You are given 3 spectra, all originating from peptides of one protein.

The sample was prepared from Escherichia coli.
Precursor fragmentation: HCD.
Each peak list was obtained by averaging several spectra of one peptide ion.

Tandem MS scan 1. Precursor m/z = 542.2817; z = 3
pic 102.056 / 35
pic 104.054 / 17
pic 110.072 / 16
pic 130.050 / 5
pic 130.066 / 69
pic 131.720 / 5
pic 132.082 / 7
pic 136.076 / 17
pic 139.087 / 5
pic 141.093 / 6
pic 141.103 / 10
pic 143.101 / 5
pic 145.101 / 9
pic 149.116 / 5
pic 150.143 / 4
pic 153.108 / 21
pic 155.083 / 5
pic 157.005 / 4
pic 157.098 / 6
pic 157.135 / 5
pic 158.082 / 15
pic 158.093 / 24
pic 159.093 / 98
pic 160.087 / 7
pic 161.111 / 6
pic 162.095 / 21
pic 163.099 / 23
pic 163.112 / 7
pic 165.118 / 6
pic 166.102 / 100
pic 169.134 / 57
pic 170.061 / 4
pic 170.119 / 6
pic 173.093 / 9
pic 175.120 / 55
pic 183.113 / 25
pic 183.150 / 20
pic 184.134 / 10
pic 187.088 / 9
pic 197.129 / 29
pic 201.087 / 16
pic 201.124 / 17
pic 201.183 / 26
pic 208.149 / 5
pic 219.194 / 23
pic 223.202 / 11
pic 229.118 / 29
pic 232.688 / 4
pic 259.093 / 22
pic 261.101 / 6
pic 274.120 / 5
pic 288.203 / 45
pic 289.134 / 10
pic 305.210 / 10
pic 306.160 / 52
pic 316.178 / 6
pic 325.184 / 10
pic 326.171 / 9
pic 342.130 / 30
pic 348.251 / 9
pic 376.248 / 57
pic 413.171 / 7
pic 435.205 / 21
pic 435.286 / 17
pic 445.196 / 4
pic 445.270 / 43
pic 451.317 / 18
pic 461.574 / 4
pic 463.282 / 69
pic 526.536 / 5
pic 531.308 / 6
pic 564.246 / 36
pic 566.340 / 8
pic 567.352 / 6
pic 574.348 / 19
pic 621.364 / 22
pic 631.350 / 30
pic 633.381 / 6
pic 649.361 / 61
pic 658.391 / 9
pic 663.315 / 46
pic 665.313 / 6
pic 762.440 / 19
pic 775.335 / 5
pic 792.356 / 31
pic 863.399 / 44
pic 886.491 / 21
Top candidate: (itraq8)-ASWLAEVEEMR (confident, 99%)
Marked peaks: immonium W = 159.093, b2 = 463.282, b3 = 649.361, b1 = 376.248, y1 = 175.120, y2 = 306.160, y5 = 663.315, y7 = 863.399, b2-H2O = 445.270, y4 = 564.246, immonium E = 102.056, y6 = 792.356, b3-H2O = 631.350, internal EV = 229.118, y1-NH3 = 158.093, internal EE = 259.093, a3 = 621.364, y3 = 435.205, b4 = 762.440, immonium M = 104.054, internal EV-CO = 201.124, a2 = 435.286, internal AE = 201.087, y2-NH3 = 289.134, tag ion = 305.210, internal AE-CO = 173.093, y6-NH3 = 775.335, internal SW = 274.120

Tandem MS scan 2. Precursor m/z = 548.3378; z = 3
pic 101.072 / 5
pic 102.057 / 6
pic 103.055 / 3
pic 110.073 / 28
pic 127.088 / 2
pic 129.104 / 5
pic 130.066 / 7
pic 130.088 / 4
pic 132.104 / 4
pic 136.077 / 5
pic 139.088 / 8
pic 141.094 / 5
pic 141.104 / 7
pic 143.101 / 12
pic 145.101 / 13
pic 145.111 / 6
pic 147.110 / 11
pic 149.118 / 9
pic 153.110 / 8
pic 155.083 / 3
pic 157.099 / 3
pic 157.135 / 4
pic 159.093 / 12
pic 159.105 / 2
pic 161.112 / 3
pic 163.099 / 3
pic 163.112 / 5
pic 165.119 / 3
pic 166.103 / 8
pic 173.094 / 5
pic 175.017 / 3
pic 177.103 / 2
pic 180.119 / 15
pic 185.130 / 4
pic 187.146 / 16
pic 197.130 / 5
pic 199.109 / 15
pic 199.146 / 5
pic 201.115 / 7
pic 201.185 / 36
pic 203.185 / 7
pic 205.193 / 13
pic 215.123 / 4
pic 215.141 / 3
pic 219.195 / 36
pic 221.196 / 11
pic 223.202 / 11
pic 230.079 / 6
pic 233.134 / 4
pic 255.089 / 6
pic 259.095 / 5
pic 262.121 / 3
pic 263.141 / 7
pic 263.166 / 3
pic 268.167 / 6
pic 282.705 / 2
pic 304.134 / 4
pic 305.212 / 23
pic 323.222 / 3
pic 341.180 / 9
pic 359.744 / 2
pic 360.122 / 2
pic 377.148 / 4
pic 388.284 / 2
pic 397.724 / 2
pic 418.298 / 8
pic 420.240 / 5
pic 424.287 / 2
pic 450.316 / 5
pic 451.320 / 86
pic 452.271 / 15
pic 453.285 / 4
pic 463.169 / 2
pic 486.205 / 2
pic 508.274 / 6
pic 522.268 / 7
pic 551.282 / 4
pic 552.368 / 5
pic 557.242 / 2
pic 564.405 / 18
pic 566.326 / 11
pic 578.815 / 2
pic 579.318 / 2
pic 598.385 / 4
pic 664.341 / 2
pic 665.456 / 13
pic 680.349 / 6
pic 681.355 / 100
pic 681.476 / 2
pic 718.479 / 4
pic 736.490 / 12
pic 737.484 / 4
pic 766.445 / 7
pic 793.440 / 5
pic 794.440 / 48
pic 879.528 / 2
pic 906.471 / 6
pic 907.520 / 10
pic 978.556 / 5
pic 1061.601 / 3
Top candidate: (itraq8)-FNDLLATLK(itraq8) (confident, 99%)
Marked peaks: b3 = 681.355, y1 = 451.320, b4 = 794.440, tag ion = 305.212, y2 = 564.405, y3 = 665.456, y4 = 736.490, b2 = 566.326, b5 = 907.520, a4 = 766.445, b6 = 978.556, y4 iso1 = 737.484, y4-H2O = 718.479, b7-H2O = 1061.601, y2 2+ = 282.705, y4-H2O 2+ = 359.744, a5 = 879.528, a1 = 424.287

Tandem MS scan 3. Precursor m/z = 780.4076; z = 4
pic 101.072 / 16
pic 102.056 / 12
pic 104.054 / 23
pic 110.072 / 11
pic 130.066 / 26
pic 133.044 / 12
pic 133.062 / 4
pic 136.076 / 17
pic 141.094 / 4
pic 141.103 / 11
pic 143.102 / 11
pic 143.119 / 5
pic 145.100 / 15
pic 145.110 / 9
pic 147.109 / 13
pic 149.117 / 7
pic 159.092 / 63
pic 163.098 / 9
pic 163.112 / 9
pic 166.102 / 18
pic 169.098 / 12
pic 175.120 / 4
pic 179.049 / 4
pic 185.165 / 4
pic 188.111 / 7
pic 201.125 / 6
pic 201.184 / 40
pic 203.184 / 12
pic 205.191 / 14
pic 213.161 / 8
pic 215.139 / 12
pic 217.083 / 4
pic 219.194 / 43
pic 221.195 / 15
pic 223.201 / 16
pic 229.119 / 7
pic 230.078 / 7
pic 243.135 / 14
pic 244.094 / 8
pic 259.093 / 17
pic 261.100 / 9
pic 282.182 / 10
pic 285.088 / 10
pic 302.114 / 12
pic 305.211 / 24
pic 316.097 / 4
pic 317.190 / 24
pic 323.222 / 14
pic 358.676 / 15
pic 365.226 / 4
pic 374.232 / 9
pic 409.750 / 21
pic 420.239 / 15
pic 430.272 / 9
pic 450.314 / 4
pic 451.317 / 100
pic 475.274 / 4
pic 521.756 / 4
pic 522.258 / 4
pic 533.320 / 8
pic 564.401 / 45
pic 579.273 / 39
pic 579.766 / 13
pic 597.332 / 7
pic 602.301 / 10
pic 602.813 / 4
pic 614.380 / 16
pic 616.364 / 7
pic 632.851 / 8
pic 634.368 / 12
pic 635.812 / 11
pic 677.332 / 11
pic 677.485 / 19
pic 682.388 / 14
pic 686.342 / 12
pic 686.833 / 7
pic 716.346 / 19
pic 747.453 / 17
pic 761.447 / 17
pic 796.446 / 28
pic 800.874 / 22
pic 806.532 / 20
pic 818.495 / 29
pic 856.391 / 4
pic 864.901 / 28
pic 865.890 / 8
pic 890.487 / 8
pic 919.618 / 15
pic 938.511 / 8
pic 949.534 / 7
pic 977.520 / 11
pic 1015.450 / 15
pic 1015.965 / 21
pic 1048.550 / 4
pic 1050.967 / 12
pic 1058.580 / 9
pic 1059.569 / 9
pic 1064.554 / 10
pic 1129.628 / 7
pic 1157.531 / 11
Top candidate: (itraq8)-C(cam)HNPTGADLTNDQWDAVIEILK(itraq8) (confident, 99%)
Marked peaks: y1 = 451.317, immonium W = 159.092, y2 = 564.401, b8 2+ = 579.273, b13 2+ = 864.901, tag ion = 305.211, b12 2+ = 800.874, b15 2+ iso1 = 1015.965, y4 = 806.532, b3 = 716.346, y3 = 677.485, immonium Q = 101.072, b15 2+ = 1015.450, y5 = 919.618, b3 2+ = 358.676, b8 2+ iso1 = 579.766, b16 2+ = 1050.967, immonium C(cam) = 133.044, b10 2+ = 686.342, immonium E = 102.056, b10-H2O 2+ = 677.332, b9 2+ = 635.812, immonium H = 110.072, b8 = 1157.531, b2 = 602.301, internal GAD = 244.094, b10 2+ iso1 = 686.833, b13-NH3 2+ = 856.391, b7 2+ iso1 = 522.258, b7 2+ = 521.756

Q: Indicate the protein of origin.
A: Aromatic-amino-acid aminotransferase (tyrB, P04693).

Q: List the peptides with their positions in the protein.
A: FNDLLATLK (160-168), CHNPTGADLTNDQWDAVIEILK (182-203), ASWLAEVEEMR (306-316).

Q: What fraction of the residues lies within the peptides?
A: The peptides cover 42 of the 397 residues, i.e. 11%.